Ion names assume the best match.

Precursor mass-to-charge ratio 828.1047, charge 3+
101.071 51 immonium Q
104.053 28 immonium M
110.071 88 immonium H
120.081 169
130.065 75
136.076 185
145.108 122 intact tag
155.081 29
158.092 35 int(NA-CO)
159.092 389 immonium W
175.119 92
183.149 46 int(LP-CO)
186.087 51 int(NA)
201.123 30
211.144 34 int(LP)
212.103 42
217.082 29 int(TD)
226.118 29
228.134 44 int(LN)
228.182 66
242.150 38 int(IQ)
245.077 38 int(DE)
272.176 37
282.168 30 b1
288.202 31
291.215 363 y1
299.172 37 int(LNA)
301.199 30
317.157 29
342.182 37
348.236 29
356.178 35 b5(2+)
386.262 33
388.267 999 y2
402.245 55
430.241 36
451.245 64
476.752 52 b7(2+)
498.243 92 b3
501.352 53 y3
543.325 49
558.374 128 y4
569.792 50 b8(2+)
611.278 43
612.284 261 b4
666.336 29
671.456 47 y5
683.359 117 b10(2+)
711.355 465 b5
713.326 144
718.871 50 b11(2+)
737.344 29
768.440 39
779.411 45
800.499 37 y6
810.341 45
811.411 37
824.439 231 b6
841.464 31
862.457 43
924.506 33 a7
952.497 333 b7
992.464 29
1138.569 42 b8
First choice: (+144.10)-HTDNVIQWLNAMDEIGLPK(+144.10)
P(correct): 0.99
Other candidates: none found
Mods: an iTRAQ 4-plex tag on the N-terminus and an iTRAQ 4-plex tag on K19
Molecular formula: C105[13C]6H176N28[15N]2O32S
Error: -0.3 ppm
Share of listed intensity explained: 73%
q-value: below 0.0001
Precursor neutral mass: 2481.292 Da
Stretches of unproven order: T2-D3, L9-N10, M12-D13

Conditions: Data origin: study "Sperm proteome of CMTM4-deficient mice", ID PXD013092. The sample material stems from Mus musculus. Experimental condition: material: sperm; itraq mix: Cmtm4 knockout and wild type. Digest: trypsin. The data come from Q Exactive.